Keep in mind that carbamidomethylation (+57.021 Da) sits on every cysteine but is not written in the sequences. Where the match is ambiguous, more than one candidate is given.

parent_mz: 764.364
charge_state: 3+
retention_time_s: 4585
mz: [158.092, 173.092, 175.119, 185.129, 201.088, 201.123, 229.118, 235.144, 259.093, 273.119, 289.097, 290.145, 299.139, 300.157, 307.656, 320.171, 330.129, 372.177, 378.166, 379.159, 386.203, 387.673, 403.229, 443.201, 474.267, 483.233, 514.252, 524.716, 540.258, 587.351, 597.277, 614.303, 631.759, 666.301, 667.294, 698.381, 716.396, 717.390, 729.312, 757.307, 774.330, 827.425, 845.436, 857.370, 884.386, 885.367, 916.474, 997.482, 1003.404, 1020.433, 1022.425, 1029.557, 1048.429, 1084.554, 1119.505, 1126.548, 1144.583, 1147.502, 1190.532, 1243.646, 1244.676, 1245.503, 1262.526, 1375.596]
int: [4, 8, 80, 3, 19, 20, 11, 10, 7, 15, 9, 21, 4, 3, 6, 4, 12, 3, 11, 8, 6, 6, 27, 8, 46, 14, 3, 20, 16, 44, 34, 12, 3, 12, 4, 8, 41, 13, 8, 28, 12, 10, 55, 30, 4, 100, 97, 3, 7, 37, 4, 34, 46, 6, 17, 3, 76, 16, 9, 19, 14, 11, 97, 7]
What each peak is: y1 +R = 175.119, y2 +D = 290.145, y3 +I = 403.229, y4 +A = 474.267, y5 +L = 587.351, y6 +Q(+0.98) = 716.396, y7 +E = 845.436, y8 +A = 916.474, y9 +I = 1029.557, y10 +D = 1144.583, y11 +V = 1243.646, b2 +RY = 320.171, b3 +Y = 483.233, b4 +G = 540.258, b5 +G = 597.277, b5²⁺ = 299.139, b6 +C = 757.307, b6²⁺ = 379.159, b7 +Q = 885.367, b8 +Y = 1048.429, b8²⁺ = 524.716, b9 +V = 1147.502, b10 +D = 1262.526, b10²⁺ = 631.759, y1-NH3 = 158.092, y2-NH3 = 273.119, y3-NH3 = 386.203, y6-H2O = 698.381, y7-H2O = 827.425, b10-NH3 = 1245.503, a6 = 729.312, a7 = 857.370, a8 = 1020.433, a9 = 1119.505, int AE-CO = 173.092, int IA = 185.129, int AE = 201.088, int DI-CO = 201.123, int DI = 229.118, int EQ(+0.98) = 259.093, int CQ = 289.097, int DIA = 300.157, int AEQ(+0.98) = 330.129, int EQ(+0.98)L = 372.177, int YVD = 378.166
Putative peptide: RYYGGCQYVDIAEQ(+0.98)LAIDR
Reliability: 0.99
Modifications: deamidation on Q14
Calculated mass: 2290.0688 Da
Explained intensity: 89%
Cleavages seen: 17 of 18
Observed mass: 2290.070 Da

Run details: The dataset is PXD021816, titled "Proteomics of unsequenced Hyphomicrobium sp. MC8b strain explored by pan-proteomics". In terms of species, the sample is from Hyphomicrobium sp. MC8b. Conditions of this sample: strain: MC8b; material: cells; medium: mineral minimal medium; time: exponential phase; genome: PRJEB40967. Cleavage enzyme: trypsin. Acquired on Q Exactive HF.